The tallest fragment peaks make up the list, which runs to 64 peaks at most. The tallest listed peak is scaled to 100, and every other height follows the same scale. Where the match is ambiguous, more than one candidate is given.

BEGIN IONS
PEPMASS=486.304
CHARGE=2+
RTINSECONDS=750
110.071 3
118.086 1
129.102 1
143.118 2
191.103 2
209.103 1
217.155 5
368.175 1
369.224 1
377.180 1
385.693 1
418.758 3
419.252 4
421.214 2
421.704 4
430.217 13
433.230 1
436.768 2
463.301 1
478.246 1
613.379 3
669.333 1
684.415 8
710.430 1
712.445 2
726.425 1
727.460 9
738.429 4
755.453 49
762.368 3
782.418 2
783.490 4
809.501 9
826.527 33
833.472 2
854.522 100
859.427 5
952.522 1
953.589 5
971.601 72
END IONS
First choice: KRKAEAAVV
Confidence: 95%
Calculated mass: 970.5924 Da | Bond coverage: 4 of 8 | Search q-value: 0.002 | Source protein: Selenoprotein H (SELENOH, Q8IZQ5) | Residues: 7-15 | Measured neutral mass: 970.593 Da | Order not fixed by the main ion series: K1-E5
Interpreted peaks: [(118.086, "y1"), (217.155, "y2"), (369.224, "b7-H2O 2+"), (418.758, "b8-H2O 2+"), (419.252, "b8-NH3 2+"), (613.379, "b5"), (684.415, "b6"), (727.460, "a7"), (738.429, "b7-NH3"), (755.453, "b7"), (826.527, "a8"), (854.522, "b8"), (971.601, "precursor")]

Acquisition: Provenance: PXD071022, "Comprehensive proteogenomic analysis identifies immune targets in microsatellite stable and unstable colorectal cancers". The specimen is from Homo sapiens. Conditions of this sample: material: primary tumor tissue (colon); clinical group: colorectal adenocarcinoma; extract: HLA class I peptides (W6/32 immunoprecipitation). No enzymatic digestion preceded the measurement of these peptides. The instrument used was Orbitrap Ascend.